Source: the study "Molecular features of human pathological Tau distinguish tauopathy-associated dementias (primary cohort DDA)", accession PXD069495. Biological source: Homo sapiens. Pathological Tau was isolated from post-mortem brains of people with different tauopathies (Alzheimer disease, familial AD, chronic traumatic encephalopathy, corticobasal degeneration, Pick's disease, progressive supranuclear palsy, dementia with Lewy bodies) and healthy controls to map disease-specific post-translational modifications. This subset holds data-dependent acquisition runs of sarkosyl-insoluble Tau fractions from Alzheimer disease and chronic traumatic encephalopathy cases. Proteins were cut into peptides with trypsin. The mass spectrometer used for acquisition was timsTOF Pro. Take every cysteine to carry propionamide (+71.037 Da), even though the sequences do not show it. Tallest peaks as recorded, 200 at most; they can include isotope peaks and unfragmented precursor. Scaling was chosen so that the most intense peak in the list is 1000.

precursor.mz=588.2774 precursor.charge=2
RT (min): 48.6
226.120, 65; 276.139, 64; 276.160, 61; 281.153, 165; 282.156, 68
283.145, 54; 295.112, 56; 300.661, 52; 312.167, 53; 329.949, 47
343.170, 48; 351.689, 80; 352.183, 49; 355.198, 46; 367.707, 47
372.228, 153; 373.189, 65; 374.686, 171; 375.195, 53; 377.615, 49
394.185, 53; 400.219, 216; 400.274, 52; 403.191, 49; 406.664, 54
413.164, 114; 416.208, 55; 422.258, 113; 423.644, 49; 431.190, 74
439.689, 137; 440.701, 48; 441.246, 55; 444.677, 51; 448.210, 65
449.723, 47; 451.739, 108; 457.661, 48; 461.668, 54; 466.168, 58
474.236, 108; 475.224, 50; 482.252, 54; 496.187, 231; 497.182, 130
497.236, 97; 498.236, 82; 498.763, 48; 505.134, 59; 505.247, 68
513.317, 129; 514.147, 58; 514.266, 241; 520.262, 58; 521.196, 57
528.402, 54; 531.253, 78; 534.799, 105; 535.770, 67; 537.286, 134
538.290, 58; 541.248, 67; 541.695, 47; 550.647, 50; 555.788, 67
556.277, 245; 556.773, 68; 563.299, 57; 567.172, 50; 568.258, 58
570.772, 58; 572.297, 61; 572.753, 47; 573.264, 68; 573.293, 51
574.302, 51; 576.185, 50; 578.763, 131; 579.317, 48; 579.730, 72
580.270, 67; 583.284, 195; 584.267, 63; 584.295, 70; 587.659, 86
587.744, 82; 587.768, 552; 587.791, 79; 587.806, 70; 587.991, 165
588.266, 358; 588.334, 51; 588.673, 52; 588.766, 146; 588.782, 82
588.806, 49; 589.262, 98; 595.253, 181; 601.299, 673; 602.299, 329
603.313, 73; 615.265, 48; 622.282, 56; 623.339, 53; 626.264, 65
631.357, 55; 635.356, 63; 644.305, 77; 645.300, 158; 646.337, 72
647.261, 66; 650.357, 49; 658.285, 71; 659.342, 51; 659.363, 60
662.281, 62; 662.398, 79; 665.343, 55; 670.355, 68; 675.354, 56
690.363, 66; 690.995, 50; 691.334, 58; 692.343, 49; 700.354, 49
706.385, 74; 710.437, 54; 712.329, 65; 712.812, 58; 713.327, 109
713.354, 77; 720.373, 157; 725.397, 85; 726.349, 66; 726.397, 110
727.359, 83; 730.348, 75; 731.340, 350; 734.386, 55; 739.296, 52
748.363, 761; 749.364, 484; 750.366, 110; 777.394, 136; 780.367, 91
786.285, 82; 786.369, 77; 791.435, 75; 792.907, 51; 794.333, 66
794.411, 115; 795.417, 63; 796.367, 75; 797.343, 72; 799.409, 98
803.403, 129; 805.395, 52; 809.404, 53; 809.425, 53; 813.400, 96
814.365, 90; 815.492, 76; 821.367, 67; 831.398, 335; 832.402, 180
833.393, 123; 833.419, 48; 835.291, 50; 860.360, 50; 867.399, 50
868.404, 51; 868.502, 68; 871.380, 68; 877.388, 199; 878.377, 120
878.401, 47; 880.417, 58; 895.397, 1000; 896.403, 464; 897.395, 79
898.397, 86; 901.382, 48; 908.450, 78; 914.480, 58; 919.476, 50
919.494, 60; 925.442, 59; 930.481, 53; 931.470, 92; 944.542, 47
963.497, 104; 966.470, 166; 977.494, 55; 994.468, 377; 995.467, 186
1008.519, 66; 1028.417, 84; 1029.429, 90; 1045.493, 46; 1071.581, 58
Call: DKGVNSFM[+15.9949]VY - 98%
Mods: oxidation on M8; Molecular formula: C52H78N12O17S; Theoretical neutral mass: 1174.5329 Da; Share of listed intensity explained: 41%; Bonds covered: 6 of 9; Taxon: Homo sapiens; Observed mass: 1174.540 Da; Termini: one end was not made by the enzyme; Order taken from the database: D1-V4
Annotated peaks:
* 226.120 = b2-H2O
* 281.153 = y2
* 282.156 = y2 iso1
* 283.145 = b3-H2O
* 372.228 = a4
* 374.686 = b7 2+
* 400.219 = b4
* 439.689 = b8-NH3 2+
* 448.210 = b8 2+
* 496.187 = internal NSFM[+15.9949]
* 497.236 = b5-NH3
* 514.266 = b5
* 556.277 = precursor-CH4SO 2+
* 556.773 = precursor-CH4SO 2+ iso1
* 583.284 = b6-H2O
* 584.267 = b6-NH3
* 601.299 = b6
* 602.299 = b6 iso1
* 662.281 = y5
* 712.329 = y6-CH4SO
* 720.373 = a7
* 730.348 = b7-H2O
* 731.340 = b7-NH3
* 748.363 = b7
* 749.364 = b7 iso1
* 750.366 = b7 iso2
* 831.398 = b8-CH4SO
* 832.402 = b8-CH4SO iso1
* 867.399 = a8
* 868.404 = a8 iso1
* 877.388 = b8-H2O
* 878.377 = b8-NH3
* 895.397 = b8
* 896.403 = b8 iso1
* 966.470 = a9
* 994.468 = b9
* 995.467 = b9 iso1